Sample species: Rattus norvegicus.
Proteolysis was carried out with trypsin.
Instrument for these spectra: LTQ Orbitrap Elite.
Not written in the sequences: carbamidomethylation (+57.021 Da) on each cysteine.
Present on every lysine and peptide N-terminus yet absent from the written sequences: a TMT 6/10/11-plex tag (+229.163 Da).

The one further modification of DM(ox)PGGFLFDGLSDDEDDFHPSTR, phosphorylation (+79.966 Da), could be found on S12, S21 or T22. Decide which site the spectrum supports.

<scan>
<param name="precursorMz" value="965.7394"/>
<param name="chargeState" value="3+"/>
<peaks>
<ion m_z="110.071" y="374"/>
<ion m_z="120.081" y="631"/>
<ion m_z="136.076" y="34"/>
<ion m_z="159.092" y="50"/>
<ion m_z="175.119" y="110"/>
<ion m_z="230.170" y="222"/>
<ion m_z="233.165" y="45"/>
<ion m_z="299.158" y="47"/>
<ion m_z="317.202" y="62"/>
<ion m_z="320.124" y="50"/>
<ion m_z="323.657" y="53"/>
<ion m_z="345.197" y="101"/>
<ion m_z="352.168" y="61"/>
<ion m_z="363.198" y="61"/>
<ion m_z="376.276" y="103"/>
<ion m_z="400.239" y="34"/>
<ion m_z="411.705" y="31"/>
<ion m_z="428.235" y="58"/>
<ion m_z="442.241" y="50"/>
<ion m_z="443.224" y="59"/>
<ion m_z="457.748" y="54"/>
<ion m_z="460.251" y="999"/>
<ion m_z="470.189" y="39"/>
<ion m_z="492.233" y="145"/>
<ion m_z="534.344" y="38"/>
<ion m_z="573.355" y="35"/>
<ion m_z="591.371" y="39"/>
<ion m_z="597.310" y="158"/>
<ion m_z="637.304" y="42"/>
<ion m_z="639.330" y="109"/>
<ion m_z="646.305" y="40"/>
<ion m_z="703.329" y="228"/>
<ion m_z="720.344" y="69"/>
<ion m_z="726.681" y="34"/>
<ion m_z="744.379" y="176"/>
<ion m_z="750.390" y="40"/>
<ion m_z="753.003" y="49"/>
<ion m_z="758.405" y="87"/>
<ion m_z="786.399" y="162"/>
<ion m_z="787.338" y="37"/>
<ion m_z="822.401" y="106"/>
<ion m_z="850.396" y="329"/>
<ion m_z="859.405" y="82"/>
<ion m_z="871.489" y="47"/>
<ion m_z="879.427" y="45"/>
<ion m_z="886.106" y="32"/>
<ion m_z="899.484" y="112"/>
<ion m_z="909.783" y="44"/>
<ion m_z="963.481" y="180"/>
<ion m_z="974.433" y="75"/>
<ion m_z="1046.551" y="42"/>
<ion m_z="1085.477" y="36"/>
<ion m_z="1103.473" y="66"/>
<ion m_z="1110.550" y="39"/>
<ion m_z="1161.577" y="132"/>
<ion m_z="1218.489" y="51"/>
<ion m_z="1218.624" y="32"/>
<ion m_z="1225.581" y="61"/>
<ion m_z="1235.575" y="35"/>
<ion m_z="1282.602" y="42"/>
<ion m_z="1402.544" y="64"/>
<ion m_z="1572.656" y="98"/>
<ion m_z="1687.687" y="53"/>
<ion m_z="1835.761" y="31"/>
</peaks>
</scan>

The modified site is S12, giving DM(ox)PGGFLFDGLS(ph)DDEDDFHPSTR. S12 fits y4 at 460.251, y5 at 597.310 and y6 at 744.379; the alternative, S21, fails to. Putting the modification on S12 matches y4 at 460.251, y5 at 597.310 and y6 at 744.379; putting it on T22 does not.

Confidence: 99%
Assigned peaks:
- imm H, 110.071
- imm F, 120.081
- y1, 175.119
- whole tag, 230.170
- y5^2, 299.158
- a1, 317.202
- int. FDG, 320.124
- b1, 345.197
- y3, 363.198
- b2-CH4SO, 428.235
- y4-H2O, 442.241
- y4-NH3, 443.224
- y4, 460.251
- b2, 492.233
- y5, 597.310
- b5-CH4SO, 639.330
- b4, 646.305
- b5, 703.329
- y6, 744.379
- b6-CH4SO, 786.399
- a6, 822.401
- b6, 850.396
- y7, 859.405
- b7-CH4SO, 899.484
- b7, 963.481
- y8, 974.433
- b8-CH4SO, 1046.551
- y9, 1103.473
- b8, 1110.550
- b9-CH4SO, 1161.577
- b9, 1225.581
- b10, 1282.602
- y12-H3PO4, 1402.544
- y14-H3PO4, 1572.656
- y15-H3PO4, 1687.687